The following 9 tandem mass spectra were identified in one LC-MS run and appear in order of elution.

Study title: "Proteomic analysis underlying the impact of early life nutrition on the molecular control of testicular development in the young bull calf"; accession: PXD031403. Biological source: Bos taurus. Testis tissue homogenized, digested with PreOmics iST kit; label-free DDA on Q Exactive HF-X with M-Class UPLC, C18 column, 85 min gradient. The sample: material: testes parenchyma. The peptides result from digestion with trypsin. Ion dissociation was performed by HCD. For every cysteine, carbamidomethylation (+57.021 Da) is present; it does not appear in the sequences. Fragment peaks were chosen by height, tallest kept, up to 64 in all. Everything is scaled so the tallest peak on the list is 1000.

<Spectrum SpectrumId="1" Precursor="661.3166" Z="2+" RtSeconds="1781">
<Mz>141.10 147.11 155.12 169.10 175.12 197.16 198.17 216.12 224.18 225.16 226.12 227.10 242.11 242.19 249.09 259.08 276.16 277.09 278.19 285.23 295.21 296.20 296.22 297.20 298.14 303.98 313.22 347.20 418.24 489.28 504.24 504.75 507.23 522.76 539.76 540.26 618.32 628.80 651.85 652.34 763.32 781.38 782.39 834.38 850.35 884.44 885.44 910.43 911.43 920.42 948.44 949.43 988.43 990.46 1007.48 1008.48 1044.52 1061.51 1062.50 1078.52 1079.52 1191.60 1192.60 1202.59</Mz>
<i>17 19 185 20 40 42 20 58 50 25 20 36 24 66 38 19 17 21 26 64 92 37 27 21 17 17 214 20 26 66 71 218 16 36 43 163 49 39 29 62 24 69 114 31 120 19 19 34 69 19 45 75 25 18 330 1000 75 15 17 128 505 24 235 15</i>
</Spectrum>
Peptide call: ASTLVSAEESGDR, probability 90%
Theoretical neutral mass: 1320.6157 Da | Precursor error: +2.2 ppm | Share of listed intensity explained: 6%
Peaks accounted for: y1 at 175.12; b3-18 at 242.11; y7 at 763.32; y8 at 850.35; y9 at 949.43; y10 at 1062.50
Likely interfering peptide: KLAPEYEAAATR [z=2] - b2 at 242.19; y2 at 276.16; b3 at 313.22; y3 at 347.20; y4 at 418.24; y5 at 489.28; y6 at 618.32; y7 at 781.38; y8 at 910.43; y9 at 1007.48; y10 at 1078.52; y11 at 1191.60

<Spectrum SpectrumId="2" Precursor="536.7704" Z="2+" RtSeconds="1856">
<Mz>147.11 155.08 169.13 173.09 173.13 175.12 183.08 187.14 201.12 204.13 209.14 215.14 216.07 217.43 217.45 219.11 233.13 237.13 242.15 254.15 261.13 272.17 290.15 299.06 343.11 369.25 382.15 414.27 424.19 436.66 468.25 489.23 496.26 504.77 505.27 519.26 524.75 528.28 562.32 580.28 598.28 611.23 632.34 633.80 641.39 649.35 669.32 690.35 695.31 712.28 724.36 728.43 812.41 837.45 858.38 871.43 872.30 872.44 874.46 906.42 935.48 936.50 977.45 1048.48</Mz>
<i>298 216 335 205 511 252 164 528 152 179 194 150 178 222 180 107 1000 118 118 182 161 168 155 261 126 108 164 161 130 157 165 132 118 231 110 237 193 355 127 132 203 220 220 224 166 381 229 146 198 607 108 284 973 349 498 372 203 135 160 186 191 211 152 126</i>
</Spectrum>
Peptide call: M[Oxidation]IYSSTNLK, probability 99%
Theoretical neutral mass: 1071.5270 Da | Precursor error: -0.7 ppm | Share of listed intensity explained: 22%
Peaks accounted for: y1 at 147.11; a2 at 233.13; b2 at 261.13; b3 at 424.19; prec-64(2+) at 504.77; y5 at 562.32; y6 at 649.35; y7 at 812.41
Likely interfering peptide: ATVAAFAASEGHSHPR [z=3] - b2 at 173.09; y1 at 175.12; y2 at 272.17; b7 at 632.34; y6 at 690.35; y8 at 906.42; y9 at 977.45

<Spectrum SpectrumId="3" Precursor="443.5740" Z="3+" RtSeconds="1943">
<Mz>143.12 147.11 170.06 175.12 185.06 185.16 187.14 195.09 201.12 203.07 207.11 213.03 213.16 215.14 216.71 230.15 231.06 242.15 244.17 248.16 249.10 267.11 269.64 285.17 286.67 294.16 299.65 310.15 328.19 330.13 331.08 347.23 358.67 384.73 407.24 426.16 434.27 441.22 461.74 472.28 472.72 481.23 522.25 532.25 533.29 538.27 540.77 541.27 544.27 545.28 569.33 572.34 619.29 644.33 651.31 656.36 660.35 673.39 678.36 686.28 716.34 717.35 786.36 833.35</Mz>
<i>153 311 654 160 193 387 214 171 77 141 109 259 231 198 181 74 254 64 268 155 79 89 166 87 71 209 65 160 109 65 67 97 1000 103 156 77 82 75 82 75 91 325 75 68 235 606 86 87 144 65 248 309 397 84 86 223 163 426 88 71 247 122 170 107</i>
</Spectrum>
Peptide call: GHVLPSSIPHER, probability 99%
Theoretical neutral mass: 1327.6997 Da | Precursor error: +0.4 ppm | Share of listed intensity explained: 16%
Peaks accounted for: y1 at 175.12; b2 at 195.09; y4(2+) at 269.64; b3 at 294.16; b4 at 407.24; y3 at 441.22; y8(2+) at 461.74; y4 at 538.27; b7-18 at 660.35; b7 at 678.36

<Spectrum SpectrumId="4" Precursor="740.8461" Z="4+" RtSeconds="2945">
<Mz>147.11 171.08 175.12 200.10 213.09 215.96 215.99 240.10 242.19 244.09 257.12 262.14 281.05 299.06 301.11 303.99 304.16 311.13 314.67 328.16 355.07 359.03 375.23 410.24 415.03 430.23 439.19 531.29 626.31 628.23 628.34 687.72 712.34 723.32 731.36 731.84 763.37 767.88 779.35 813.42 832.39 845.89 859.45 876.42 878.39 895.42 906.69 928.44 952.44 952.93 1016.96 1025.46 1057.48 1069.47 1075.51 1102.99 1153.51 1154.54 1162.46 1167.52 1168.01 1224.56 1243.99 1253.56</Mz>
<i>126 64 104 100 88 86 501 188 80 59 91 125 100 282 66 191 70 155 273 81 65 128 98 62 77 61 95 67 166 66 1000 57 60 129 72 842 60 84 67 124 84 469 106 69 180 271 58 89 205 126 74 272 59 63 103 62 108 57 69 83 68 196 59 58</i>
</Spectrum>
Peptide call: STEACHNVGLLAHDGQVNEDGQPNLER, probability 90%
Theoretical neutral mass: 2959.3479 Da | Precursor error: +2.5 ppm | Share of listed intensity explained: 34%
Peaks accounted for: b2-18 at 171.08; y1 at 175.12; y2 at 304.16; y5(2+) at 314.67; y4 at 531.29; y5 at 628.34; y7 at 813.42; b16(2+) at 845.89; b17(2+) at 895.42; y8 at 928.44; b18(2+) at 952.44; b19(2+) at 1016.96; y9 at 1057.48; b10 at 1069.47; b21(2+) at 1102.99; y10-18 at 1153.51; y11-17 at 1253.56

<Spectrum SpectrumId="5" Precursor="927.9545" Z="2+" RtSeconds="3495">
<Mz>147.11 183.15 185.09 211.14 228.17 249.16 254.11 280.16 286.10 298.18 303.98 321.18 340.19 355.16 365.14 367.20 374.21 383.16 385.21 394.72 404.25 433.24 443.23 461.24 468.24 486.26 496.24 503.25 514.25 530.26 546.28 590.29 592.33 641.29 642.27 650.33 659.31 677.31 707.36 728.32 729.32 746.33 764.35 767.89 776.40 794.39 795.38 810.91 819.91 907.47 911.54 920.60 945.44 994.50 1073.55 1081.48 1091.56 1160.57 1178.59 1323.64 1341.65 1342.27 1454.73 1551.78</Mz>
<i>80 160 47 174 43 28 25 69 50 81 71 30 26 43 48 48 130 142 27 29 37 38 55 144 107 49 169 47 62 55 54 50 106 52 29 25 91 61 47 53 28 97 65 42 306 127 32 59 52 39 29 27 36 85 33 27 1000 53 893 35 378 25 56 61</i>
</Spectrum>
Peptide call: ESSPLYSPSLSDSTSAVK, probability 99%
Theoretical neutral mass: 1853.8895 Da | Precursor error: +2.7 ppm | Share of listed intensity explained: 81%
Peaks accounted for: y1 at 147.11; int(PL-28) at 183.15; int(SP) at 185.09; int(PL) at 211.14; y2-18 at 228.17; int(SPL-18) at 280.16; b3-18 at 286.10; int(SPL) at 298.18; int(PLY) at 374.21; b4-18 at 383.16; int(SSPL) at 385.21; y4 at 404.25; int(SPLY) at 461.24; a5 at 486.26; b5-18 at 496.24; b5 at 514.25; y11(2+) at 546.28; y6 at 592.33; b6-18 at 659.31; b6 at 677.31; y7 at 707.36; b7-18 at 746.33; y15(2+) at 776.40; y8 at 794.39; y16-18(2+) at 810.91; y16(2+) at 819.91; y9 at 907.47; y10 at 994.50; y11-18 at 1073.55; y11 at 1091.56; y12-18 at 1160.57; y12 at 1178.59; y13-18 at 1323.64; y13 at 1341.65; y14 at 1454.73; y15 at 1551.78

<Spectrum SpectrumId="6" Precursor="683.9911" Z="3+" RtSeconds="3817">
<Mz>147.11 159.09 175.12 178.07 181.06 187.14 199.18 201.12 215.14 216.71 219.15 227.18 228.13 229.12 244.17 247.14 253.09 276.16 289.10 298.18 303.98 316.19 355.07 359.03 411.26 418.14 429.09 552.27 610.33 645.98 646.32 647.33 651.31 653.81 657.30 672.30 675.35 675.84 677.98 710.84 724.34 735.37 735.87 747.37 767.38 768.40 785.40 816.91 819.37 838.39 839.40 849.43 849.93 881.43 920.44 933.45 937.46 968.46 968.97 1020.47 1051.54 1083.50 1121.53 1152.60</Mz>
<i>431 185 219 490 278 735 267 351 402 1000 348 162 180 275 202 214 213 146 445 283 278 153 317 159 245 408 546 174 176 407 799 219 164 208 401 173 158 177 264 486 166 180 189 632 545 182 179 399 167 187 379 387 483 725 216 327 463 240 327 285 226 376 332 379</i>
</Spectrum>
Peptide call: CQEVINWLDRNQM[Oxidation]AEK, probability 90%
Theoretical neutral mass: 2048.9408 Da | Precursor error: +5.2 ppm | Share of listed intensity explained: 26%
Peaks accounted for: y1 at 147.11; imm(W) at 159.09; y2 at 276.16; b2 at 289.10; b3 at 418.14; y10(2+) at 653.81; prec-18(3+) at 677.98; y11(2+) at 710.84; y12-64(2+) at 735.37; y12-64(2+) 13C at 735.87; y12(2+) at 767.38; y13(2+) at 816.91; y14-64(2+) at 849.43; y14-64(2+) 13C at 849.93; y14(2+) at 881.43

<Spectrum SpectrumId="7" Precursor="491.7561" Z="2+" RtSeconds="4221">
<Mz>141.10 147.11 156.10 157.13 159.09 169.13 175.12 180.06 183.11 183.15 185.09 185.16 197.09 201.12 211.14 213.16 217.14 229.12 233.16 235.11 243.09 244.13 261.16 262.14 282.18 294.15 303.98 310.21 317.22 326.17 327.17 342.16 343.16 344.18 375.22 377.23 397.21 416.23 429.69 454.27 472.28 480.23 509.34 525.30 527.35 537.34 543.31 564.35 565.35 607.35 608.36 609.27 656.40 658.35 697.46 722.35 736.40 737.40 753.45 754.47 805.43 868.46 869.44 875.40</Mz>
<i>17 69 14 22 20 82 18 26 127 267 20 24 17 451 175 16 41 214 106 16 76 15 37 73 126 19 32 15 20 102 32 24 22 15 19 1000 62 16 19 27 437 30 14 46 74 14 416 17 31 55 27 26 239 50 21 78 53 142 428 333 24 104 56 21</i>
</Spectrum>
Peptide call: IFIEWM[Oxidation]K, probability 90%
Theoretical neutral mass: 981.4994 Da | Precursor error: -1.8 ppm | Share of listed intensity explained: 7%
Peaks accounted for: y1 at 147.11; imm(W) at 159.09; a2 at 233.16; b2 at 261.16; y2 at 294.15; y3-64 at 416.23; y3 at 480.23; y4 at 609.27; y5 at 722.35; y6-64 at 805.43
Likely interfering peptide: IDPLAPLDK [z=2] - b2 at 229.12; y2 at 262.14; b3 at 326.17; y3 at 375.22; y4 at 472.28; y5 at 543.31; b6 at 607.35; y6 at 656.40; y7 at 753.45

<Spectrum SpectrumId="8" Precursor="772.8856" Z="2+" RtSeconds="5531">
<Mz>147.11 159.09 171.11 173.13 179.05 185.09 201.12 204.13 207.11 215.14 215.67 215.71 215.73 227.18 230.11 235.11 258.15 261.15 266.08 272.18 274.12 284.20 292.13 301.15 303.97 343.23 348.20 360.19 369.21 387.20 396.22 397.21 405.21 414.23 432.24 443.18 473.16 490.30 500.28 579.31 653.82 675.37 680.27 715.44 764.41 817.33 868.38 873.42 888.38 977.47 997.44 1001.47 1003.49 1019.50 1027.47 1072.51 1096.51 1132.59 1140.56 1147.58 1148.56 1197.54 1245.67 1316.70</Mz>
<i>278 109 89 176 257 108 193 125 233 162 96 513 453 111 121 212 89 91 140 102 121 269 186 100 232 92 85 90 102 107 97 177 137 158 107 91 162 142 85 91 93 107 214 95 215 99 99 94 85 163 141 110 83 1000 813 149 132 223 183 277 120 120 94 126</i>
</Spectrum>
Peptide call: FGSLLPIHPVMSSC, probability 99%
Theoretical neutral mass: 1543.7527 Da | Precursor error: +2.5 ppm | Share of listed intensity explained: 22%
Peaks accounted for: y1 at 179.05; int(GSL) at 258.15; y2 at 266.08; b3-18 at 274.12; b3 at 292.13; b4-18 at 387.20; b4 at 405.21; b5-18 at 500.28; y6 at 680.27; y7 at 817.33; y9 at 1027.47; y10 at 1140.56
Likely interfering peptide: QTALIPDEVFDAVK [z=2] - y1 at 147.11; b2 at 230.11; b3 at 301.15; b4 at 414.23; y4 at 432.24; y5 at 579.31; y9 at 1019.50; y10 at 1132.59; y11 at 1245.67

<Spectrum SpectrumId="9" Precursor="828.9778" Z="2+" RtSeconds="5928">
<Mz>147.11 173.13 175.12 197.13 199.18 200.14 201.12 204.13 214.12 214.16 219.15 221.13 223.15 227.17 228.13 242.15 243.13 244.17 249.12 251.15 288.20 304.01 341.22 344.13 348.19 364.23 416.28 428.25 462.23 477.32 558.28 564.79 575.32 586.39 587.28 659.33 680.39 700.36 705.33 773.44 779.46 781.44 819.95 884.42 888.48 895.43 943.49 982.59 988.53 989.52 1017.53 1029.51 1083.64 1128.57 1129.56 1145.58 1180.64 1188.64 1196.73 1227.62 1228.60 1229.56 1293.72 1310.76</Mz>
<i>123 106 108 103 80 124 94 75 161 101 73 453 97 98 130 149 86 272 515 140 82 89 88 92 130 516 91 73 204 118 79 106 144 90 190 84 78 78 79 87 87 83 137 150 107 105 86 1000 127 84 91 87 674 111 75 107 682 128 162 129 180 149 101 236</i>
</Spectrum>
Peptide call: ILHIPEFYVGSILR, probability 90%
Theoretical neutral mass: 1655.9399 Da | Precursor error: +0.7 ppm | Share of listed intensity explained: 17%
Peaks accounted for: y1 at 175.12; a2 at 199.18; b2 at 227.17; y2 at 288.20; b3 at 364.23; b4 at 477.32; y10 at 1180.64; y11 at 1293.72